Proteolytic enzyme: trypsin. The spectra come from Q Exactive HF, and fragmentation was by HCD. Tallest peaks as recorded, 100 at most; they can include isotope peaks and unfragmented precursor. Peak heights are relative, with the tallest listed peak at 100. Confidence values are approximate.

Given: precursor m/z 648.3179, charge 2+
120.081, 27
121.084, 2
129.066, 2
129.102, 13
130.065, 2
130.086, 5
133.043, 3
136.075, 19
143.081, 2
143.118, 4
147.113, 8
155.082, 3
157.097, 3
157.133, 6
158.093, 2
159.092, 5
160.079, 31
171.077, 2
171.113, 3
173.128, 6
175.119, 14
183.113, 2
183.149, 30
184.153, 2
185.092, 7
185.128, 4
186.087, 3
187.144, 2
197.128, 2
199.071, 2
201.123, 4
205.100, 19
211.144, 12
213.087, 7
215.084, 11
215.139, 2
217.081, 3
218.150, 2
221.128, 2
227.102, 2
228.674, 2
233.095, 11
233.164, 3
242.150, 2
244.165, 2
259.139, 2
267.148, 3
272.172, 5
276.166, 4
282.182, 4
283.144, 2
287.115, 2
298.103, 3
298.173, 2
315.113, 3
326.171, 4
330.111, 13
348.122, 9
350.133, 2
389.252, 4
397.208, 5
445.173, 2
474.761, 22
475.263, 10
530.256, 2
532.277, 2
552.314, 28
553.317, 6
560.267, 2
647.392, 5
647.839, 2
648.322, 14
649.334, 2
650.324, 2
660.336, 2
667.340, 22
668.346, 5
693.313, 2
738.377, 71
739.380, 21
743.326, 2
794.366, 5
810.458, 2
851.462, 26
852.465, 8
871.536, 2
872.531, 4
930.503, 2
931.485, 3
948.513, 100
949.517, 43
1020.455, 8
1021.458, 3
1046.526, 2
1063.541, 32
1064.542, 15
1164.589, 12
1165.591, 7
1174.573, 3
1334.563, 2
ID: MTDPIADYLTR
How sure: firm, 99%
PTMs: none | Elemental formula: C56H90N14O19S | Precursor error: -1.1 ppm | Bonds covered: 10 of 10 | Observed mass: 1294.621 Da | Residues whose order the peaks leave open: none
What each peak is: 136.075 = imm(Y), 157.133 = internal IA-CO, 158.093 = y1-NH3, 175.119 = y1, 183.149 = internal PI-CO, 184.153 = internal PI-CO 13C, 185.092 = internal DP-CO, 185.128 = internal IA, 187.144 = internal LT-CO, 197.128 = internal LT-H2O, 199.071 = internal TD-H2O, 205.100 = a2, 211.144 = internal PI, 213.087 = internal DP, 215.084 = b2-H2O, 215.139 = internal LT, 217.081 = internal TD, 233.095 = b2, 259.139 = y2-NH3, 276.166 = y2, 282.182 = internal PIA, 326.171 = internal DPI, 330.111 = b3-H2O, 348.122 = b3, 350.133 = internal ADY, 389.252 = y3, 397.208 = internal DPIA, 445.173 = b4, 474.761 = y8++, 475.263 = y8++ 13C, 532.277 = y9++, 552.314 = y4, 553.317 = y4 13C, 560.267 = internal PIADY, 648.322 = prec++, 667.340 = y5, 668.346 = y5 13C, 738.377 = y6, 739.380 = y6 13C, 851.462 = y7, 852.465 = y7 13C, 930.503 = y8-H2O, 931.485 = y8-NH3, 948.513 = y8, 949.517 = y8 13C, 1063.541 = y9, 1064.542 = y9 13C, 1164.589 = y10, 1165.591 = y10 13C